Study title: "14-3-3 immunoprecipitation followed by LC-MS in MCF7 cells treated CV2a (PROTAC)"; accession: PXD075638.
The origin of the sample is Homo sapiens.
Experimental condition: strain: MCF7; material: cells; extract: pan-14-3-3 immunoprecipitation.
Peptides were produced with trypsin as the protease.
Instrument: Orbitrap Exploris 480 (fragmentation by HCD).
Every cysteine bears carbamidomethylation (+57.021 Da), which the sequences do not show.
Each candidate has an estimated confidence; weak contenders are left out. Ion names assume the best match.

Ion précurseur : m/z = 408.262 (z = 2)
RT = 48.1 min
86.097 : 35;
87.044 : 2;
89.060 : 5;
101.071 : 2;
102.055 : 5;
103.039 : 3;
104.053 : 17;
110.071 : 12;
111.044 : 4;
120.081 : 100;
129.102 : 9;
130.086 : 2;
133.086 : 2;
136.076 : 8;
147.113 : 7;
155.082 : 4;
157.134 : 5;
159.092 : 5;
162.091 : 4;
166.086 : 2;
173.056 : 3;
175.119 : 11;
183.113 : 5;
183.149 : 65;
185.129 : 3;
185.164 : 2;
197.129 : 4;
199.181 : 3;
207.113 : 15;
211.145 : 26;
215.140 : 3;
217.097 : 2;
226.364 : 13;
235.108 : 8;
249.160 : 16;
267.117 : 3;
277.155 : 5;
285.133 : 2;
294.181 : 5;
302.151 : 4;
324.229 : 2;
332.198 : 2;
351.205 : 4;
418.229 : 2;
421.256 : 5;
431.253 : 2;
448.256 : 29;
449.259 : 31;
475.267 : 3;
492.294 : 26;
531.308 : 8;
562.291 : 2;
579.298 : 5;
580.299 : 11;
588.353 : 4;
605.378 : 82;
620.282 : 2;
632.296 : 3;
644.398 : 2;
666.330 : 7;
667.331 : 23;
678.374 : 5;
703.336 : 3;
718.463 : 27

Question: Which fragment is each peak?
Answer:
| m/z | ion |
|---|---|
| 175.119 | y1 |
| 421.256 | y3 |
| 492.294 | y4 |
| 605.378 | y5 |
| 718.463 | y6 |
| 211.145 | b2 |
| 324.229 | b3 |
| 475.267 | y4-17 |
| 588.353 | y5-17 |
| 183.149 | a2 |
| 157.134 | internal IA-28 |
| 185.129 | internal IA |
| 332.198 | internal IAF |
| 86.097 | Imm-L/I |
| 120.081 | Imm-F |

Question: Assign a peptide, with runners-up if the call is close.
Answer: PIIAFVR
Probability correct: 98%
Lower-ranked matches: none in contention

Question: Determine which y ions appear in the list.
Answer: y1, y3, y4, y5 and y6.

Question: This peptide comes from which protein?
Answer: Sodium bicarbonate cotransporter 3 (SLC4A7, Q9Y6M7), residues 442 to 448.

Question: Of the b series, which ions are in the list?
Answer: b2 and b3.